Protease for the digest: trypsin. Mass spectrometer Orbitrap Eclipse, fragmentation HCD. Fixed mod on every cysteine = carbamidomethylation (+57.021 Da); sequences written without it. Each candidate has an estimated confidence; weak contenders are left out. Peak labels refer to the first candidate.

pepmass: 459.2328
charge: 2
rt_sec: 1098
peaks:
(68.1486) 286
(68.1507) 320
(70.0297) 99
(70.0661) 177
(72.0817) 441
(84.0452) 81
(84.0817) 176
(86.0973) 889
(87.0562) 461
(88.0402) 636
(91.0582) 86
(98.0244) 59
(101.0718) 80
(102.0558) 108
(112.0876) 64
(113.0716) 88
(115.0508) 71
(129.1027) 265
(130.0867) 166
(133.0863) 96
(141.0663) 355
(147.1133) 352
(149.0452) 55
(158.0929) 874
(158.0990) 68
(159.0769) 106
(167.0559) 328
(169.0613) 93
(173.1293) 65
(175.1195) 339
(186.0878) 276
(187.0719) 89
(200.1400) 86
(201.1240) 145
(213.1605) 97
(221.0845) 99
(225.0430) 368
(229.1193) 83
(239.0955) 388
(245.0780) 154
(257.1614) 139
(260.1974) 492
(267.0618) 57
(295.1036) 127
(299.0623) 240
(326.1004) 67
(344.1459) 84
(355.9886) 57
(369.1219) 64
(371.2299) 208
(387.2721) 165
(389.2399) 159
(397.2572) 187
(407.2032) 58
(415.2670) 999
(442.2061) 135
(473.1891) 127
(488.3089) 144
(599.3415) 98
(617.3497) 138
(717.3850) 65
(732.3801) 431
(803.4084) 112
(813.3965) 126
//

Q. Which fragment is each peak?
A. {"y1+ +K": 147.1133, "y2+ +L": 260.1974, "y3+ +E": 389.2399, "y4+ +V": 488.3089, "y5+ +E": 617.3497, "y6+ +D": 732.3801, "y7+ +A": 803.4084, "b2+ +NA": 186.0878, "y1-H2O+": 129.1027, "y1-NH3+": 130.0867, "y3-H2O+": 371.2299, "y5-H2O+": 599.3415, "b2-NH3+": 169.0613, "a1+": 87.0562, "a2+": 158.0929, "internal DEV": 344.1459, "internal DEVE": 473.1891, "immonium V": 72.0817, "immonium E-H2O": 84.0452, "immonium K-NH3": 84.0817, "immonium L/I": 86.0973, "immonium D": 88.0402, "immonium E": 102.0558}

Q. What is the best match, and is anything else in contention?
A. NADEVELK
P(correct): 99%

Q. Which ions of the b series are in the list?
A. b2.

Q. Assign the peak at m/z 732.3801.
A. At m/z 732.3801 the ion is y6+, which denotes the last 6 residues (DEVELK), charge 1+.

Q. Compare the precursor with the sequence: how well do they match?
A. The calculated m/z comes out at 459.2324, for an error of +0.9 ppm.